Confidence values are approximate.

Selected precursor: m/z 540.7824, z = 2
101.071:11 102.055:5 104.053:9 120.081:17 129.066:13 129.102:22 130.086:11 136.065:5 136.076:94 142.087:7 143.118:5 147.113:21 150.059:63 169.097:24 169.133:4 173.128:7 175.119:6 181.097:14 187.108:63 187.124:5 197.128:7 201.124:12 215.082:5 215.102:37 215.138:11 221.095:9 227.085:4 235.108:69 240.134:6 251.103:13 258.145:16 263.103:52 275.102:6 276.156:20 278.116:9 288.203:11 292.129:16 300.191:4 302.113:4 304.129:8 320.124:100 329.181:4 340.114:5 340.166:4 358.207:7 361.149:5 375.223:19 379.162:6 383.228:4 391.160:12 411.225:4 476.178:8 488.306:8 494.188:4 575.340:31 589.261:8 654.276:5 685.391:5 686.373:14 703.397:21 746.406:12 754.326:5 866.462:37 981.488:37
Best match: VDYQSLVEK, probability 99%
PTMs: none
Formula: C48H77N11O17
Error: +0.3 ppm
Share of listed intensity explained: 45%
Backbone bonds with an ion: 8 of 8
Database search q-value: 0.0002
Order not fixed by the main ion series: none
Marked peaks: 101.071 is immonium Q; 102.055 is immonium E; 129.102 is y1-H2O; 130.086 is y1-NH3; 136.076 is immonium Y; 147.113 is y1; 187.108 is a2; 215.102 is b2; 258.145 is y2-H2O; 276.156 is y2; 300.191 is SLV internal; 329.181 is QSL internal; 361.149 is YQS-H2O internal; 375.223 is y3; 379.162 is YQS internal; 488.306 is y4; 494.188 is DYQS internal; 575.340 is y5; 685.391 is y6-H2O; 686.373 is y6-NH3; 703.397 is y6; 866.462 is y7; 981.488 is y8

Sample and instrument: Enzymatic digestion was performed using trypsin. Instrument: Q Exactive HF; fragmentation: HCD.